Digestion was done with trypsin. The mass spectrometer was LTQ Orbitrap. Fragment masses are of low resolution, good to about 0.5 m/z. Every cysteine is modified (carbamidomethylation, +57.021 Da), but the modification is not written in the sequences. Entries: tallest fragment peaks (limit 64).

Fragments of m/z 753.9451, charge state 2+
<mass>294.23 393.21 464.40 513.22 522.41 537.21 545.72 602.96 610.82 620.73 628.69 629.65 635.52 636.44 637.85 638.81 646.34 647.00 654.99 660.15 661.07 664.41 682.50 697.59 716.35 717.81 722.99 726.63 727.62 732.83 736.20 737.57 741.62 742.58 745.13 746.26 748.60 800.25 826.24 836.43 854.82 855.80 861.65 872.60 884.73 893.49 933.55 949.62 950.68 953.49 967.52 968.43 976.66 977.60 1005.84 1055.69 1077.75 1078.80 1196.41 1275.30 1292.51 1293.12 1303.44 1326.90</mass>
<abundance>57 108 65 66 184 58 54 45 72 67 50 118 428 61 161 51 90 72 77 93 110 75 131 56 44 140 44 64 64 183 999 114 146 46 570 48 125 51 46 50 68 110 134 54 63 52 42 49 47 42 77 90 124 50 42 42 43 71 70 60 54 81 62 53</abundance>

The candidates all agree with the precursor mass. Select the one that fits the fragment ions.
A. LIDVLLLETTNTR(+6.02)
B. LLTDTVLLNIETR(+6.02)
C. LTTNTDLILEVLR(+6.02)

C - LTTNTDLILEVLR(+6.02). Ion matches (b and y): 4 for A, 3 for B and 14 for C.

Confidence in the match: 99%
Assigned peaks: 294.23 -> y2 +LR(+6.02) | 393.21 -> y3 +V | 522.41 -> y4 +E | 635.52 -> y5 +L | 748.60 -> y6 +I | 861.65 -> y7 +L | 976.66 -> y8 +D | 1077.75 -> y9 +T | 647.00 -> y11²⁺ +TN | 697.59 -> y12²⁺ +T | 646.34 -> b6 | 872.60 -> b8 +LI | 1326.90 -> b12 | 967.52 -> b9-H2O | 745.13 -> parent-H2O²⁺ | 636.44 -> y5 13C | 977.60 -> y8 13C